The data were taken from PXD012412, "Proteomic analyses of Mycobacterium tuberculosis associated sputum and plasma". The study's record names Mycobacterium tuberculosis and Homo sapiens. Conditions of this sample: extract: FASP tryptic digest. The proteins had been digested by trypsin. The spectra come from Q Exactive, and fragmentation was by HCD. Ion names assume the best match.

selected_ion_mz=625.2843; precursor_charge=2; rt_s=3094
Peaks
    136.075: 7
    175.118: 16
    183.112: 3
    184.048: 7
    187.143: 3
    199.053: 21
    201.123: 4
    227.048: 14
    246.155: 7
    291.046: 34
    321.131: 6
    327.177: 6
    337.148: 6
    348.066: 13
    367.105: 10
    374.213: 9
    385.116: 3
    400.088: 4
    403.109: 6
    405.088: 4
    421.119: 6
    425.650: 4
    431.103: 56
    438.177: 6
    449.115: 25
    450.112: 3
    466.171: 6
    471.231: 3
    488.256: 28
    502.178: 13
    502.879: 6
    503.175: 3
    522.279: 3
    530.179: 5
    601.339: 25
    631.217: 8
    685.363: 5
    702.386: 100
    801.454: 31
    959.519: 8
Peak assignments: 175.12 y1 +R, 246.16 y2 +A, 374.21 y3 +Q, 488.26 y4 +N, 601.34 y5 +L, 702.39 y6 +T, 801.45 y7 +V, 959.52 y9 +GT, 291.05 b2 +C(+39.99)M(+15.99), 348.07 b3 +G, 449.12 b4 +T, 471.23 y4-NH3, 685.36 y6-NH3, 227.05 b2-CH4SO, 385.12 b4-CH4SO, 431.10 b4-H2O, 631.22 b6-H2O, 421.12 a4, 183.11 int(TV-H2O), 201.12 int(TV)
Matches:
1) C(+39.99)M(+15.99)GTVTLNQAR - 0.90
Mass error: -4.0 ppm | Matched intensity: 76% | Cleavages seen: 9 of 10 | Source protein: Cathelicidin antimicrobial peptide (CAMP, P49913) | Neutral mass: 1248.554 Da